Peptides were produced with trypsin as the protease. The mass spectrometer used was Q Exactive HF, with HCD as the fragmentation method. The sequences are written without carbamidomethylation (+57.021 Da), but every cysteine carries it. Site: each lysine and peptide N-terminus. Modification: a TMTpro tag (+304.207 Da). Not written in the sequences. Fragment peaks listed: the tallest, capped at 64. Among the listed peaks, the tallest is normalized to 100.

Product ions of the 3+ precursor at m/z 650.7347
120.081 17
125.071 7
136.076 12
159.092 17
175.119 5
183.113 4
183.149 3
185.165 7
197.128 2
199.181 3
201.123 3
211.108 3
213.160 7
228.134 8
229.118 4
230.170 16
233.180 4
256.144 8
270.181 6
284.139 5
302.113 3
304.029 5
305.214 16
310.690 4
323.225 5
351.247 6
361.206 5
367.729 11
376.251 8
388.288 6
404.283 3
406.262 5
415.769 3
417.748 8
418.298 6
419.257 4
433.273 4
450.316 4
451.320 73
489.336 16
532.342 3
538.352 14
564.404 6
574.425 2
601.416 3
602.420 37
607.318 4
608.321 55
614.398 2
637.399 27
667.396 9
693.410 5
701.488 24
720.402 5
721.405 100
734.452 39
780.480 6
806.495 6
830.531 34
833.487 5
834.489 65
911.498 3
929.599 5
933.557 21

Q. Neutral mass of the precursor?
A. Computed: 1949.182 Da. Method: (m/z − 1.00728) × 3.

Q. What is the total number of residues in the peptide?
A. Residues: 12.

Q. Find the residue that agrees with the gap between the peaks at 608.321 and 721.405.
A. The observed gap, 113.084, agrees with the residue mass of leucine or isoleucine (L/I), 113.084.

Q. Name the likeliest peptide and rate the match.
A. TSDLIVLGLPWK - 99%

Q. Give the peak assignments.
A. 721.405 is b4; 451.320 is y1; 834.489 is b5; 608.321 is b3; 734.452 is y3; 637.399 is y2; 933.557 is b6; 159.092 is W immonium; 305.214 is intact tag; 367.729 is y3^2; 256.144 is int PW-28; 213.160 is int IV; 185.165 is int IV-28; 806.495 is a5; 270.181 is int VLG; 284.139 is int PW; 406.262 is b1; 693.410 is a4; 229.118 is int DL; 310.690 is y2-17^2; 201.123 is int DL-28